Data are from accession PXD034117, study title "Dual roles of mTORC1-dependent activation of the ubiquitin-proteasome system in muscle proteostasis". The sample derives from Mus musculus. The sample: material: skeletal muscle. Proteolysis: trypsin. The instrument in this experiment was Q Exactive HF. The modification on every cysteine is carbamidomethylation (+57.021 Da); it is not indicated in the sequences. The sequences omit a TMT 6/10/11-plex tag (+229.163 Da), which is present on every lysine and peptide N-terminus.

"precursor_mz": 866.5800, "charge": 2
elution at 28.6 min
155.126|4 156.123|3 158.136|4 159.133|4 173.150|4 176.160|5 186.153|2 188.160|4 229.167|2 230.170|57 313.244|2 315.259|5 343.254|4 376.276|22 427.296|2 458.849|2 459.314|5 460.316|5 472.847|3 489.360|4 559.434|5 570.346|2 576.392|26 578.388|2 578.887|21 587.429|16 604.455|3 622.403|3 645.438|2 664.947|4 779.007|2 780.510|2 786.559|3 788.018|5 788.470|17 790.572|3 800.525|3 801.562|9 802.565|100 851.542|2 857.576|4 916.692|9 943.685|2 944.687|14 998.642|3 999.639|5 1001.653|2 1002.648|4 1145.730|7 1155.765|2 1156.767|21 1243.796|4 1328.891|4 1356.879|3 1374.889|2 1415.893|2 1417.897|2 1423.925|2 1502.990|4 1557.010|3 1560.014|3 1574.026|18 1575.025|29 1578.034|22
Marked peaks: intact tag = 230.170; y1 = 376.276; y2 = 489.360; a1 = 559.434; internal KPD = 570.346; y3 = 576.392; b4++ = 578.887; b1 = 587.429; b5++ = 622.403; y5 = 788.470; p-H2O++ = 857.576; a2 = 916.692; b2 = 944.687; y6 = 1145.730; b4 = 1156.767; b5 = 1243.796; a6 = 1328.891; b6 = 1356.879
Peptide: KKPDSIK, probability 95%
Molecular formula: C68[13C]16H146N14[15N]4O19
Bonds covered: 5 of 6
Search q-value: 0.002
From protein: Nebulin-related-anchoring protein (Nrap, Q80XB4)
Residues the ladder does not order: P3-D4